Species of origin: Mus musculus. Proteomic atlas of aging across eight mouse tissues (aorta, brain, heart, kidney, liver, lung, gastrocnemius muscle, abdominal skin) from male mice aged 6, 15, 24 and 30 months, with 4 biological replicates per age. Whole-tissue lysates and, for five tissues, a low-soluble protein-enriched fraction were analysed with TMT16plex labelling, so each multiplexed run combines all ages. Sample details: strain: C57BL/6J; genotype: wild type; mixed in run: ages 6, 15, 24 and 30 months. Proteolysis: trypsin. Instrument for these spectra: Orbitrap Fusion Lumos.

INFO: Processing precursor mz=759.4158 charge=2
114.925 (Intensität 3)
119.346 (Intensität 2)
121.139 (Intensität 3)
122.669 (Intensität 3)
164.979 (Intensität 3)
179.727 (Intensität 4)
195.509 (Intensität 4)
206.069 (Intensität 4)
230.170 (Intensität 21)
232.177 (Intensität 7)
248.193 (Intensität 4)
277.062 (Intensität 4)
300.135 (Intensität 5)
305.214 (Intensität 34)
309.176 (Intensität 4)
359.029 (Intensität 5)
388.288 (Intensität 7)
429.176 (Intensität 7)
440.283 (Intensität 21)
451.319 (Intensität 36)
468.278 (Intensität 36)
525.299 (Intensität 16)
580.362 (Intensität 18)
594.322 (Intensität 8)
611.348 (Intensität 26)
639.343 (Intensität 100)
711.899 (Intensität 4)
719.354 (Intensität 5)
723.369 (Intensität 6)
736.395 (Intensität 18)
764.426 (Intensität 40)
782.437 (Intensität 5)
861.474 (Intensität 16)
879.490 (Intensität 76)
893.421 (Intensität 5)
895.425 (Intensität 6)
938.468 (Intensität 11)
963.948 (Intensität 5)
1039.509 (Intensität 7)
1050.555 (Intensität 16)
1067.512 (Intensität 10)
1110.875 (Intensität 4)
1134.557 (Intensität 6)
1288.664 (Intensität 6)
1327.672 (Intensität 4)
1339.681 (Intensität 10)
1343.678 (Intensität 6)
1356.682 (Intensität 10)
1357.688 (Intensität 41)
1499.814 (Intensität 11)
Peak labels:
  451.319 y(1) +K[+304.2071]
  580.362 y(2) +E
  782.437 y(3) +W[+15.9949]
  879.490 y(4) +P
  1050.555 y(6) +GN
  468.278 b(1) +[+304.2071]-Y
  525.299 b(2) +G
  639.343 b(3) +N
  736.395 b(4) +P
  938.468 b(5) +W[+15.9949]
  1067.512 b(6) +E
  764.426 y(3)-H2O
  861.474 y(4)-H2O
  440.283 a(1)
  611.348 a(3)
  300.135 int(PW[+15.9949])
  429.176 int(PW[+15.9949]E)
  305.214 cleaved tag
Sequences that fit:
  [+304.2071]-YGNPW[+15.9949]EK[+304.2071]: 90%
Calculated monoisotopic mass: 1516.8171 Da
Precursor error: -0.1 ppm
Matched intensity: 69%
Bonds covered: 6 of 6
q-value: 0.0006